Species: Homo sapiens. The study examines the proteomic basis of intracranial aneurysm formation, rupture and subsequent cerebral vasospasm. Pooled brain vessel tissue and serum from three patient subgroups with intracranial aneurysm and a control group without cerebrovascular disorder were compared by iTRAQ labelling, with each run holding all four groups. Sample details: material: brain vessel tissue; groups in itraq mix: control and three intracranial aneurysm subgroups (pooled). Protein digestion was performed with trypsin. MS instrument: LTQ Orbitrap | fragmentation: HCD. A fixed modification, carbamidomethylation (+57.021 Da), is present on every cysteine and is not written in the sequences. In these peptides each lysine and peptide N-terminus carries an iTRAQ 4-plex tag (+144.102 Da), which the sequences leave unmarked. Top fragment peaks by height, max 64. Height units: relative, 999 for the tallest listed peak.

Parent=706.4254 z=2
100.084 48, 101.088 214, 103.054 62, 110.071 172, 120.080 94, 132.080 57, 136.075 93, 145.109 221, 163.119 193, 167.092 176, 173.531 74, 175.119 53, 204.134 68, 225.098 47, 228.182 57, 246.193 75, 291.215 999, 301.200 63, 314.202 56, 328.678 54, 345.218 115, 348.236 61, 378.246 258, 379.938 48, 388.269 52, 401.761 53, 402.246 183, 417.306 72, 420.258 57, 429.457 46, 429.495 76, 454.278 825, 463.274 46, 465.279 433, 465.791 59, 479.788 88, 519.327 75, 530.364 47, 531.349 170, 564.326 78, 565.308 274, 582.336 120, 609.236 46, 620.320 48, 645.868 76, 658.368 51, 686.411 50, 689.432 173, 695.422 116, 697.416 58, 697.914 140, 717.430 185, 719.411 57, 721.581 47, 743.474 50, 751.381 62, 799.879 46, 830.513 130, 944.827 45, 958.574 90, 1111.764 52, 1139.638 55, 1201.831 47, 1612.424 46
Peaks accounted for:
- 136.075: imm(Y)
- 145.109: tag ion
- 291.215: y1
- 417.306: b1
- 454.278: y2
- 479.788: b5^2+
- 531.349: b2
- 564.326: y3-H2O
- 565.308: y3-NH3
- 582.336: y3
- 689.432: a3
- 695.422: y4
- 697.416: precursor-H2O^2+
- 697.914: precursor-NH3^2+
- 717.430: b3
- 830.513: b4
- 958.574: b5
Peptide: KNWIQYK (0.99)
Mods: only the fixed ones
Molecular formula: C59[13C]9H106N15[15N]3O14
Calculated mass: 1410.8349 Da
Matched intensity: 49%
Bonds covered: 6 of 6
Source protein: Fibrinogen gamma chain (FGG, P02679)
Residues: 232-238
Stretches of unproven order: none